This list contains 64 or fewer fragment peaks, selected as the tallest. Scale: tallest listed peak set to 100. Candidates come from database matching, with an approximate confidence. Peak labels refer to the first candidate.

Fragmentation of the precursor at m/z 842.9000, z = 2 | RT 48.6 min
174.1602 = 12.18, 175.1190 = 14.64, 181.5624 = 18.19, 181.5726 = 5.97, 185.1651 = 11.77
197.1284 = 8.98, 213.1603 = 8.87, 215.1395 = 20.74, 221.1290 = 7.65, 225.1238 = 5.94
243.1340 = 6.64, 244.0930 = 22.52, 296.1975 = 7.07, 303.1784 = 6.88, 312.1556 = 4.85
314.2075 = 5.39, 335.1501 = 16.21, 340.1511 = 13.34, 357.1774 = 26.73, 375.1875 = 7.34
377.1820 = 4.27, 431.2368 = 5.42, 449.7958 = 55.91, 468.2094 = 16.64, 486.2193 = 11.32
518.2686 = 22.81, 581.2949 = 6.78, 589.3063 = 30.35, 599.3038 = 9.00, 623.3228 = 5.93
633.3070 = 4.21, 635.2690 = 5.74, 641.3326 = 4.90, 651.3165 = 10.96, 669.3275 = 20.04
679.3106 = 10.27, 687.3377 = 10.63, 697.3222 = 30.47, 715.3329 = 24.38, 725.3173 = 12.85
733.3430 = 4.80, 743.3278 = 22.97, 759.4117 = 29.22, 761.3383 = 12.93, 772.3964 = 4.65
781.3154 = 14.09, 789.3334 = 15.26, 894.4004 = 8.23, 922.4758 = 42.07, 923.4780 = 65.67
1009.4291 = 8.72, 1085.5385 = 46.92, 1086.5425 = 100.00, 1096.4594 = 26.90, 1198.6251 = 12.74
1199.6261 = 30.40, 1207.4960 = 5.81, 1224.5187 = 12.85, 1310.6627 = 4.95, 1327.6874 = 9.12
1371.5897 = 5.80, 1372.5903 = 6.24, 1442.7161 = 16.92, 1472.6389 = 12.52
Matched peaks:
  175.12 y(1)+
  335.15 y(2)+
  781.32 y(6)+
  894.40 y(7)+
  1009.43 y(8)+
  1096.46 y(9)+
  1224.52 y(10)+
  1371.59 y(11)+
  1472.64 y(12)+
  213.16 b(2)+
  314.21 b(3)+
  1207.50 y(10)-NH3+
  296.20 b(3)-H2O+
  185.17 a(2)+
  1372.59 y(11)+ M+1
Rank 1: VITFQSDITTEDC[Carbamidomethyl]R
Probability: 99%
PTMs: carbamidomethylation on C13
Mass error: +4.8 ppm
Matched intensity: 16%
Backbone bonds with an ion: 9 of 13
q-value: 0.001
Organism: Saccharomyces cerevisiae
Neutral mass: 1683.785 Da
Peptide ends: one end was not made by the enzyme

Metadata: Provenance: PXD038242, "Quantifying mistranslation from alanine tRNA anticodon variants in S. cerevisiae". The origin of the sample is Saccharomyces cerevisiae. The sample: material: cells; medium: medium lacking leucine and uracil. Digestion: trypsin. The peptide ions were fragmented by HCD; the mass spectrometer was Orbitrap Eclipse.